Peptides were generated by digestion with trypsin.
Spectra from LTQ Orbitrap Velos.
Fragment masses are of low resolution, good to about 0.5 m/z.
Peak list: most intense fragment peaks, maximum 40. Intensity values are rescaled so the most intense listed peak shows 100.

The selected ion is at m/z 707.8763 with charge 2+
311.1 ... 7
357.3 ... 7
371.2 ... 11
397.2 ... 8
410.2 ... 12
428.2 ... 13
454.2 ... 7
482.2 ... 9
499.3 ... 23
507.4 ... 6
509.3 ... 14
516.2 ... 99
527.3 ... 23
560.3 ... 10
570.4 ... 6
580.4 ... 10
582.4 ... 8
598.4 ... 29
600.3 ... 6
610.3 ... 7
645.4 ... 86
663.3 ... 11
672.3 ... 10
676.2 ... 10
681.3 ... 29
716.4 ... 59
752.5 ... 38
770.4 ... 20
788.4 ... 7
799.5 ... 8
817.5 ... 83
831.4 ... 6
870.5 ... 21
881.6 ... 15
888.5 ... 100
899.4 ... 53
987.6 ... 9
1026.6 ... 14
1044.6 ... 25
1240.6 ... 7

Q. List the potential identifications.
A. AVAEGVATAEPLMR
Probability correct: 99%
Not ruled out: none in contention

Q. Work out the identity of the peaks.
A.
888.5,y8+
516.2,y4+
645.4,y5+
817.5,y7+
716.4,y6+
899.4,b10+
752.5,b9-H2O+
598.4,b7+
681.3,b8-H2O+
1044.6,y10+
499.3,a6+ or y4-NH3+
527.3,b6+
870.5,y8-H2O+
770.4,b9+
881.6,b10-H2O+
1026.6,y10-H2O+
509.3,b6-H2O+
428.2,b5+
410.2,b5-H2O+
371.2,b4+
663.3,y13-H2O++
580.4,b7-H2O+
672.3,y13++
987.6,y9+
799.5,y7-H2O+
1240.6,b13+
570.4,a7+

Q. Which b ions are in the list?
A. b4, b5, b6, b7, b9, b10 and b13.